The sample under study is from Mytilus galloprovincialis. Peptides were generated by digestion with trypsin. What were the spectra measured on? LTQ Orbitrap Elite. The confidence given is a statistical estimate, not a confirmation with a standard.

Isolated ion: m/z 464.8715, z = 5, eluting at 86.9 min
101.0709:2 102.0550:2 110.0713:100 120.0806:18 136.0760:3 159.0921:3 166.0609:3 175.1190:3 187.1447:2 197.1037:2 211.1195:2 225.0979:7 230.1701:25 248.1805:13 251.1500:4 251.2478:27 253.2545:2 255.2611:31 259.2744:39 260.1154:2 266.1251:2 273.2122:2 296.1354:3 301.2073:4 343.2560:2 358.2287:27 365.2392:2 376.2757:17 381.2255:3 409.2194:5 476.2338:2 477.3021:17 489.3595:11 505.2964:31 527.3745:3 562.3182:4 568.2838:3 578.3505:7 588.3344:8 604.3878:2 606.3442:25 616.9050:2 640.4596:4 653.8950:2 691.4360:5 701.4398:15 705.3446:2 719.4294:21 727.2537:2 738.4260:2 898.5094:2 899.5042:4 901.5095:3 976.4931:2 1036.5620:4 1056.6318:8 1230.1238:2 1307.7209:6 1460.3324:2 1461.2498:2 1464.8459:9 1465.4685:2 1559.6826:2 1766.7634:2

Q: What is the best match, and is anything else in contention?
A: [TMT6plex]-AGFTLHSAIHQARPDIK[TMT6plex]
Probability: 99%

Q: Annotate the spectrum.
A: 110.0713 [immonium H], 505.2964 [b3], 358.2287 [b2], 606.3442 [b4], 230.1701 [cleaved tag], 719.4294 [b5], 120.0806 [immonium F], 477.3021 [a3], 376.2757 [y1], 701.4398 [y4], 489.3595 [y2], 1464.8459 [y11], 588.3344 [b4-H2O], 1056.6318 [y7], 578.3505 [a4], 225.0979 [internal HS], 409.2194 [internal LHSA], 691.4360 [a5], 251.1500 [internal LH], 301.2073 [b1], 296.1354 [internal HSA], 266.1251 [internal HQ], 101.0709 [immonium Q], 197.1037 [internal HS-CO], 653.8950 [y9(2+)], 604.3878 [y3], 273.2122 [a1]

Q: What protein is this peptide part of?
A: Adducin (MGAL_10B092214, A0A8B6HF54), residues 205 to 221.

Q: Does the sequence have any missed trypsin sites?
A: Zero missed sites.